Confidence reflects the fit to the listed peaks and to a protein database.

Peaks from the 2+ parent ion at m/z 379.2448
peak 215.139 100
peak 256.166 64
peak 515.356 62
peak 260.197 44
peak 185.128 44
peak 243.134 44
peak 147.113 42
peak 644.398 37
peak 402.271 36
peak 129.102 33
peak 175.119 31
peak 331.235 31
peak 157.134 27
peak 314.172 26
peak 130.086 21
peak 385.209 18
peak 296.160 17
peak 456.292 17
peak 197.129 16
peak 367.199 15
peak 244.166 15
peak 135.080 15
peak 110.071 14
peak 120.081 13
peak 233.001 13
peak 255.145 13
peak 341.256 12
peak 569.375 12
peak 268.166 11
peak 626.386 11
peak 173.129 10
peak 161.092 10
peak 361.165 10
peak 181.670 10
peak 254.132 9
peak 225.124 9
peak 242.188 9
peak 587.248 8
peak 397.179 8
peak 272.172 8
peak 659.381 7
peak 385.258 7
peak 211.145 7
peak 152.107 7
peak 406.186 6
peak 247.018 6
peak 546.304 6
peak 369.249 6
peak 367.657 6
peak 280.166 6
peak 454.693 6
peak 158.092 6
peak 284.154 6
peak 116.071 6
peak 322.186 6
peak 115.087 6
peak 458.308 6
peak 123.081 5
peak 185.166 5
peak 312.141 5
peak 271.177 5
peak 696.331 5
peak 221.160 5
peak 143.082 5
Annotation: 147.11 y1 +K, 260.20 y2 +L, 331.24 y3 +A, 402.27 y4 +A, 515.36 y5 +L, 644.40 y6 +E, 243.13 b2 +LE, 129.10 y1-H2O, 130.09 y1-NH3, 242.19 y2-H2O, 626.39 y6-H2O, 225.12 b2-H2O, 215.14 a2, 115.09 internal AA-CO, 143.08 internal AA, 157.13 internal LA-CO, 185.13 internal LA, 256.17 internal LAA, 296.16 internal ELA-H2O, 314.17 internal ELA, 369.25 internal LAAL, 385.21 internal ELAA
Possible sequences:
* LELAALK: high, 99%
Chemical formula: C35H64N8O10
Mass error: +0.7 ppm
Matched intensity: 64%
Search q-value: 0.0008
Protein: Probable dipeptidase PepE (pepE, P9WHS7)
Residues: 70-76
Organism: Mycobacterium tuberculosis
Residues whose order the peaks leave open: none

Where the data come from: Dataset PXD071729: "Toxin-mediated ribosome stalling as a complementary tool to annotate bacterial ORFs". This sample is of Mycobacterium tuberculosis H37Rv origin. Cultures induced with anhydrotetracycline 36 h, labelled with azidohomoalanine 12 h; newly synthesized proteins captured on alkyne click-chemistry resin, on-column trypsin digestion; label-free LC-MS/MS on Orbitrap Eclipse. For digestion, trypsin was used. MS/MS acquired on Orbitrap Eclipse.